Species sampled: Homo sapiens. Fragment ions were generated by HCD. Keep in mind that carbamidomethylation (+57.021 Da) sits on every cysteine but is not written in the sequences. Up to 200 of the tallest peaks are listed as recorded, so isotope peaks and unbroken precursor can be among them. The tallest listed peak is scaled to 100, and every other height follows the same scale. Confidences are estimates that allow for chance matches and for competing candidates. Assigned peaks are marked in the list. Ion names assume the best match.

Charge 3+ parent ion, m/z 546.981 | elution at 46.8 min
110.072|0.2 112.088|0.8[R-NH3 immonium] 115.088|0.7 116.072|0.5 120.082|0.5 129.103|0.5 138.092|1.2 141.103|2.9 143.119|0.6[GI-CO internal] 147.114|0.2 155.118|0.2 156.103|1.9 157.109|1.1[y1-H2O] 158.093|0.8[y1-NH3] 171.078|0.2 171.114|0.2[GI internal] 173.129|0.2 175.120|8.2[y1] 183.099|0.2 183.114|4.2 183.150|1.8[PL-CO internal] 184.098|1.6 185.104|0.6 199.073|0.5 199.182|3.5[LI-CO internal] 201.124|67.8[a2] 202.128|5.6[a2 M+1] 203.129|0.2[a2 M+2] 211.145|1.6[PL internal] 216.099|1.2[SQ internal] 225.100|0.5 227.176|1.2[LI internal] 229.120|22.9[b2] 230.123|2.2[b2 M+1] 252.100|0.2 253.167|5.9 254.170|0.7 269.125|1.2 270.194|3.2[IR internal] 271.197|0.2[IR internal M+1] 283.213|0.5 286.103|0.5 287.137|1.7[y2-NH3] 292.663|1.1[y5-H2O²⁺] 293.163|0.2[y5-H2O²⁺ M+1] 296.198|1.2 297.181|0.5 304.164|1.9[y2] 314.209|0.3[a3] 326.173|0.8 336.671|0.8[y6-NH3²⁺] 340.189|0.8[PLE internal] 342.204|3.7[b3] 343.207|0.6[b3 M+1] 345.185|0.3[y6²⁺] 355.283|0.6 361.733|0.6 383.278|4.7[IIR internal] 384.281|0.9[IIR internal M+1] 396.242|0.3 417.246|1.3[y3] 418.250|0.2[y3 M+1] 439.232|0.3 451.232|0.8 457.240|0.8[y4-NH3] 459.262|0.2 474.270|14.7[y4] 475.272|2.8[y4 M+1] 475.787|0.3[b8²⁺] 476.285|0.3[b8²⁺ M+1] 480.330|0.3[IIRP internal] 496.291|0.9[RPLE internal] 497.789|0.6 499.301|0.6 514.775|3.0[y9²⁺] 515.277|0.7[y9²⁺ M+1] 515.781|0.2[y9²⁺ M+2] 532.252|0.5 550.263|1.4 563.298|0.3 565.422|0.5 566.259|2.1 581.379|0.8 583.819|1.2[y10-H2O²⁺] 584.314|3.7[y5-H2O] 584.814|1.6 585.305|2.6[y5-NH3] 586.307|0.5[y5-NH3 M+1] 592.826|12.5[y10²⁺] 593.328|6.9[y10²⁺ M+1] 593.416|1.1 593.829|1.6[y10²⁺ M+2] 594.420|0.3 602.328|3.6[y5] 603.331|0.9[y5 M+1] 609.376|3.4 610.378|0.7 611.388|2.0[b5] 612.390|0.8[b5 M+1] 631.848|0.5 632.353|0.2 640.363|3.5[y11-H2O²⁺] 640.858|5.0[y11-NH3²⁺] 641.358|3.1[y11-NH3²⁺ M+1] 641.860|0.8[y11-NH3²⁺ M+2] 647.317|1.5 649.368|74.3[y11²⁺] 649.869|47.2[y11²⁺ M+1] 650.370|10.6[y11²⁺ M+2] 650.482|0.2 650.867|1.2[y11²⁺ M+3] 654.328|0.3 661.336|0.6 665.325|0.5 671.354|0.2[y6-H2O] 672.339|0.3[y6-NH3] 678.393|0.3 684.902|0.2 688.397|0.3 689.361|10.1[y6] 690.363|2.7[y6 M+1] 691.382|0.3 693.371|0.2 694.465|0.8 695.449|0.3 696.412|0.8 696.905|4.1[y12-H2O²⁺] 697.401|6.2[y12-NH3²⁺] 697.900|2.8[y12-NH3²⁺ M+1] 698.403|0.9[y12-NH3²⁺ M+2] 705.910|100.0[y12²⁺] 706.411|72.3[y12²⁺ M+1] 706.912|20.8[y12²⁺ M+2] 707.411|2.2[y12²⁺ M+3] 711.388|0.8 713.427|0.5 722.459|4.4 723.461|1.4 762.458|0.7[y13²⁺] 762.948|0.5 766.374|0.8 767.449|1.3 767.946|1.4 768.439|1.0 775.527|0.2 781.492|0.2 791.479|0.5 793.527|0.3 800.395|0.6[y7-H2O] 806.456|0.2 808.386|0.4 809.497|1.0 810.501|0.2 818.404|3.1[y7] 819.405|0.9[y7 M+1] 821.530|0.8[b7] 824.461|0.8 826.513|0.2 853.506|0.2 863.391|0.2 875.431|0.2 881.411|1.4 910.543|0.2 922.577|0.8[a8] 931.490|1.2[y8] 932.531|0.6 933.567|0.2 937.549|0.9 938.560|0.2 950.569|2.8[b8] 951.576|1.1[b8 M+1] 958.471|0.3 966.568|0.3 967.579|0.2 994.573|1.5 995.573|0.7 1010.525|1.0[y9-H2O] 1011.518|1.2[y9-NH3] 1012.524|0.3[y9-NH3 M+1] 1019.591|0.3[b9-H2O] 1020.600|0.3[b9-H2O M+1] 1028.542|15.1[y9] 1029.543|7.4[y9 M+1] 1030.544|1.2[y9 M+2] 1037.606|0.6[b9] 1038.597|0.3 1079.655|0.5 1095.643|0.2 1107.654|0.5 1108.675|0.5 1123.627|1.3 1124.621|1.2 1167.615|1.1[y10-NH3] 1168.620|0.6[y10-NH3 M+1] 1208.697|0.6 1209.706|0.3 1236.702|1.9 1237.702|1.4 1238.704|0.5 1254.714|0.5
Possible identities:
1. DLIIRPLESQGIER (confident)
Modified residues: none | Monoisotopic mass: 1637.9101 Da | Explained intensity: 88% | Bond coverage: 13 of 13 | Neutral mass: 1637.921 Da